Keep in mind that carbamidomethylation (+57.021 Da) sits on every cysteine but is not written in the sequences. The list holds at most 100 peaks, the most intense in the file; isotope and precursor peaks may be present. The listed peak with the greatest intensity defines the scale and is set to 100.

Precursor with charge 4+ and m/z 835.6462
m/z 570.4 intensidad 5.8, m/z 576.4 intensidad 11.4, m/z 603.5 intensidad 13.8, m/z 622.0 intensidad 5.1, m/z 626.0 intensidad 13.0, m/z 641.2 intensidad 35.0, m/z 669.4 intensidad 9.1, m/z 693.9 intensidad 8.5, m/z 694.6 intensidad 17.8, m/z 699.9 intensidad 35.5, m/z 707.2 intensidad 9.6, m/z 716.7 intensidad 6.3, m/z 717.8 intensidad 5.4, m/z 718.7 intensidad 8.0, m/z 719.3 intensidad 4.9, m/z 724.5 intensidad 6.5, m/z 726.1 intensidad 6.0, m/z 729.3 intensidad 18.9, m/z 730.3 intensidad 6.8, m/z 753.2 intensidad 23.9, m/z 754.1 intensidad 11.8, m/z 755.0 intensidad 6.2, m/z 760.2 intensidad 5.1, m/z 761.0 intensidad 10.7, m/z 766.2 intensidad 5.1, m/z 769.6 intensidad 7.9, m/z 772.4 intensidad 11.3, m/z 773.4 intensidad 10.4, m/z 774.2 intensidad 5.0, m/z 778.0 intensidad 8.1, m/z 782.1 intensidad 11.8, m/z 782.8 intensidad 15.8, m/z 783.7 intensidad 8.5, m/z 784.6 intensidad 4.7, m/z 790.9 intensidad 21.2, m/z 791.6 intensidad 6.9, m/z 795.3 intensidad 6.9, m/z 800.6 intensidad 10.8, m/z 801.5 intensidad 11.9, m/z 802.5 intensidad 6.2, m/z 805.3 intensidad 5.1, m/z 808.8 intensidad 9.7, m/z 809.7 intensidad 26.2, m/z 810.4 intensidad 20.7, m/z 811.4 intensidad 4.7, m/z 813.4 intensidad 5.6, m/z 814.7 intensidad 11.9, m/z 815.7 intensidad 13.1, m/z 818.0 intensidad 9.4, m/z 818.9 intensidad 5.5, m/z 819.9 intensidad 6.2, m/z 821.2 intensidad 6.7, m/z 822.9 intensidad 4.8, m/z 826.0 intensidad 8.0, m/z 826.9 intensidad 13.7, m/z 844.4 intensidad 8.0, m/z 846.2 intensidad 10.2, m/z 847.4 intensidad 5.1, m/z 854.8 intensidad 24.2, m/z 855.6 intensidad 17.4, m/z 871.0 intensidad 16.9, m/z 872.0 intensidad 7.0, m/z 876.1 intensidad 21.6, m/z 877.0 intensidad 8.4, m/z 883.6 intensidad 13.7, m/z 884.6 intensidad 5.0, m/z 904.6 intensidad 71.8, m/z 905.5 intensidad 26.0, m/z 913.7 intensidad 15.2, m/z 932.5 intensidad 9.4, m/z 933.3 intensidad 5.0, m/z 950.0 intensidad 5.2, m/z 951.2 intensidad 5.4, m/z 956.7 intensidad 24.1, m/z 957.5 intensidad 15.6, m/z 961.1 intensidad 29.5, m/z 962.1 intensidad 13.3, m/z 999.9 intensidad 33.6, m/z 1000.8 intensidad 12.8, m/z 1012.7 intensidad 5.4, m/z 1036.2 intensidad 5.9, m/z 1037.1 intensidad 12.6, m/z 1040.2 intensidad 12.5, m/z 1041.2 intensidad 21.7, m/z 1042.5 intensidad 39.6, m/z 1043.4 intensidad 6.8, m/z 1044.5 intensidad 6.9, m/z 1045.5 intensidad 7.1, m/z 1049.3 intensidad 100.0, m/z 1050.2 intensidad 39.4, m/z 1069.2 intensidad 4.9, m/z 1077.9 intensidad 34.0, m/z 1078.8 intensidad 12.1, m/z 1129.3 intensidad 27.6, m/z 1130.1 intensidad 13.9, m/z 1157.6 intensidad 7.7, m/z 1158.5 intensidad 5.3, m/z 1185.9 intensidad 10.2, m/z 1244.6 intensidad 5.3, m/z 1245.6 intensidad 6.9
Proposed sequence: TNQEEEDPGARDEAGLFHVSLSLDPETASPK
How sure: strong, 90%
Mods: none
Chemical formula: C141H219N39O55
Theoretical neutral mass: 3338.5539 Da
Matched intensity: 12%
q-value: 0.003
Neutral mass: 3338.556 Da
Residues the ladder does not order: T1-N2, Q3-D7, P8-G15, F17-V19, S22-L23, P25-K31
Ion assignments:
  729.3 y7
  844.4 y8
  1044.5 y10
  1157.6 y11
  1244.6 y12
  814.7 y15 2+
  1042.5 y29 3+
  846.2 b7
  800.6 b15 2+
  999.9 y19 2+ or y28 3+
  730.3 y7 M+1
  847.4 b7 M+1
  1158.5 y11 M+1

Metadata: The digesting enzyme was trypsin. Fragmentation type: CID. Expect fragment mass errors of up to 0.5 m/z.